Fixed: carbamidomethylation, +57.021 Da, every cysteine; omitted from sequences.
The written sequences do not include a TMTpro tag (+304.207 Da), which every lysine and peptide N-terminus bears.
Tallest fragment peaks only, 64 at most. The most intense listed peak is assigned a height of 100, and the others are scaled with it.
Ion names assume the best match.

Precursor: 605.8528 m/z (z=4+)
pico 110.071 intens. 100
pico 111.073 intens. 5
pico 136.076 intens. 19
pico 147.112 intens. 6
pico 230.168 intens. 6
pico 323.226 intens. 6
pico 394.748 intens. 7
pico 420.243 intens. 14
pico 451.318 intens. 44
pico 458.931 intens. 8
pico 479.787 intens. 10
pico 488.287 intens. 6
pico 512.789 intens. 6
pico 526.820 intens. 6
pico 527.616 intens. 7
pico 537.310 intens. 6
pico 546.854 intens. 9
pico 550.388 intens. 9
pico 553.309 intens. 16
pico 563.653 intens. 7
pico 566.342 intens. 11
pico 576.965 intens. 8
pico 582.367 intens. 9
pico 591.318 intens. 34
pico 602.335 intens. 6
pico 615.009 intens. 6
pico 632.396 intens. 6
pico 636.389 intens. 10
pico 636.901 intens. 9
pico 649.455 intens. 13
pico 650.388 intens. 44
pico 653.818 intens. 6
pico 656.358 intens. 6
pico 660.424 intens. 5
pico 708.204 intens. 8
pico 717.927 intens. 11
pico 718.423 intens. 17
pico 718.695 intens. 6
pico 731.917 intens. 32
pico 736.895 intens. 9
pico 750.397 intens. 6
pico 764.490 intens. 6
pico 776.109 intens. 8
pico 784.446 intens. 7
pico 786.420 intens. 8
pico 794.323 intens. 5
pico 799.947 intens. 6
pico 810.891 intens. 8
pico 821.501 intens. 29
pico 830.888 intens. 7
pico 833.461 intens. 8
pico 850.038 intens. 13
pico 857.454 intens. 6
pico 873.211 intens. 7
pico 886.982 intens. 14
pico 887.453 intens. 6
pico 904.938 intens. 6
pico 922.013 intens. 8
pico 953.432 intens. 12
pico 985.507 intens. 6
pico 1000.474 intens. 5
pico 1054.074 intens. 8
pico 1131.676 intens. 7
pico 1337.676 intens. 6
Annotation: 110.071 is imm(H) | 111.073 is imm(H) iso1 | 136.076 is imm(Y) | 394.748 is b4++ | 420.243 is b1 | 451.318 is y1 | 479.787 is y6++ | 550.388 is y2 | 566.342 is b7++ | 591.318 is b13+++ | 632.396 is b3 | 649.455 is y3 | 650.388 is b9++ | 731.917 is b10++ | 764.490 is y4 | 821.501 is y5 | 1131.676 is b7
Best match: DVLRPFVPAYHGDVVK - very high
Modified residues: only the fixed ones; Molecular formula: C101[13C]14H180N24[15N]4O28; Calculated monoisotopic mass: 2419.3873 Da; Precursor error: -2.1 ppm; Intensity explained: 52%; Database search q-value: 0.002; Measured neutral mass: 2419.382 Da; Order taken from the database: V2-L3, P5-V7, P8-A9

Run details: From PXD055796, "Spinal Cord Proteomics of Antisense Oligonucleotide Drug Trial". The sample was taken from Homo sapiens. Conditions of this sample: run type: fraction series; material: spinal cord tissue; extract: high-pH reversed-phase peptide fraction; fraction: 23. enzyme=trypsin. Spectra from Orbitrap Astral, fragmentation method HCD.